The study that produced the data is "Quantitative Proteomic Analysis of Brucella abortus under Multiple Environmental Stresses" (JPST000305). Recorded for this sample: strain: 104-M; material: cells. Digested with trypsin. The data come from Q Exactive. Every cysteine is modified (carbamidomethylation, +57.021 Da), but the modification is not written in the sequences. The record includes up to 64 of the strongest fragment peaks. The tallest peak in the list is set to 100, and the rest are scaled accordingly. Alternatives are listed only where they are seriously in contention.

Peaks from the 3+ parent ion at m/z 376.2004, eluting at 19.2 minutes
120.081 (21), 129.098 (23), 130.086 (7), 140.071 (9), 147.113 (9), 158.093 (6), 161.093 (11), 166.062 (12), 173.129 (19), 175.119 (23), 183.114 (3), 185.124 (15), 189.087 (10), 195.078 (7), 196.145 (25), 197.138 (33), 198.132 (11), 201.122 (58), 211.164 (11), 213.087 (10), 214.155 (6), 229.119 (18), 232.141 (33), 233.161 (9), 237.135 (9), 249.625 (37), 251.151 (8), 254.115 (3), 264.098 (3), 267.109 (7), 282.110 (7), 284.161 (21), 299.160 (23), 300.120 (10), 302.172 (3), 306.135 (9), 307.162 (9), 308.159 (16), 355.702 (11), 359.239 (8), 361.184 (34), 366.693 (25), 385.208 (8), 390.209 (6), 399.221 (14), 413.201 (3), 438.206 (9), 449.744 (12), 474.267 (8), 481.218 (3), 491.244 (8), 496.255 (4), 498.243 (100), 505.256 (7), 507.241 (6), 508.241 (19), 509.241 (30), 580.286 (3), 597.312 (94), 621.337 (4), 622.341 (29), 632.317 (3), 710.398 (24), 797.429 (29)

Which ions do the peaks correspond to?
- 175.119: y1 +R
- 232.141: y2 +G
- 361.184: y3 +E
- 498.243: y4 +H
- 249.625: y4^2
- 597.312: y5 +V
- 299.160: y5^2
- 710.398: y6 +I
- 355.702: y6^2
- 797.429: y7 +S
- 399.221: y7^2
- 449.744: y8^2 +T
- 229.119: b2 +VE
- 158.093: y1-NH3
- 481.218: y4-NH3
- 580.286: y5-NH3
- 390.209: y7-H2O^2
- 505.256: y9-H2O^2
- 201.122: a2
- 302.172: a3
- 161.093: int(TS-CO)
- 189.087: int(TS)
- 237.135: int(VH)
- 267.109: int(HE)

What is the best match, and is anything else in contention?
VETSIVHEGR
Chance of being right: 0.99

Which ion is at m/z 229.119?
You are looking at b2 at m/z 229.119, which corresponds to the first 2 residues (VE), charge 1+.

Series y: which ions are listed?
y1, y2, y3, y4, y5, y6, y7 and y8.